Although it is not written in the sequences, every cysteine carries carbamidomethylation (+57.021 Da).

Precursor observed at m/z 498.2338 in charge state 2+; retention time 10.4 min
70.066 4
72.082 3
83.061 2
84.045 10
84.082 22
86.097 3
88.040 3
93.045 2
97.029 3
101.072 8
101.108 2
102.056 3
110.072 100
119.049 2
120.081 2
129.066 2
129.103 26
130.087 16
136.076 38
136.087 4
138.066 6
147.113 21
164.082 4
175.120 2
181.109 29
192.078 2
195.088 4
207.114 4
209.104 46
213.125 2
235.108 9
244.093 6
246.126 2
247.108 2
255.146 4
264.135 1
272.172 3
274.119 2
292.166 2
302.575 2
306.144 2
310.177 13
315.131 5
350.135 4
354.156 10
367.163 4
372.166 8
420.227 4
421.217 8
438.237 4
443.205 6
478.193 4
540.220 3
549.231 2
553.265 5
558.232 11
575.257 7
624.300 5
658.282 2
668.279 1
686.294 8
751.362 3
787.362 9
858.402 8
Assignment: HAYADQYK
Posterior probability: 99%
Mods: none
Share of listed intensity explained: 83%
Bonds covered: 7 of 7
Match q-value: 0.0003
From protein: Isocitrate dehydrogenase [NADP] (PF3D7_1345700, Q8I6T2)
Protein positions: 162-169
Neutral mass: 994.453 Da
Annotated peaks: 84.045 [imm. Q-NH3] | 84.082 [imm. K-NH3] | 88.040 [imm. D] | 101.072 [imm. Q] | 101.108 [imm. K] | 110.072 [imm. H] | 129.103 [y1-H2O] | 130.087 [y1-NH3] | 136.076 [imm. Y] | 147.113 [y1] | 181.109 [a2] | 207.114 [AY-CO internal] | 209.104 [b2] | 235.108 [AY internal] | 244.093 [DQ internal] | 292.166 [y2-H2O] | 306.144 [AYA internal] | 310.177 [y2] | 315.131 [ADQ internal] | 350.135 [YAD internal] | 354.156 [b3-H2O] | 372.166 [b3] | 420.227 [y3-H2O] | 438.237 [y3] | 443.205 [b4] | 478.193 [YADQ internal] | 540.220 [b5-H2O] | 553.265 [y4] | 558.232 [b5] | 624.300 [y5] | 668.279 [b6-H2O] | 686.294 [b6] | 787.362 [y6] | 858.402 [y7]

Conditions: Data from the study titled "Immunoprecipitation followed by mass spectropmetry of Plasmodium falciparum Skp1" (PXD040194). The analysed material came from Plasmodium falciparum 3D7. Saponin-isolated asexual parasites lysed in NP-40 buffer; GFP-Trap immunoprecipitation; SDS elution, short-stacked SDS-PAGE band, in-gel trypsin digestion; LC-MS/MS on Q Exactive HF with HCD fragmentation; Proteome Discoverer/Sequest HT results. Proteolytic enzyme: trypsin. The peptide ions were fragmented by HCD; the mass spectrometer was Q Exactive HF.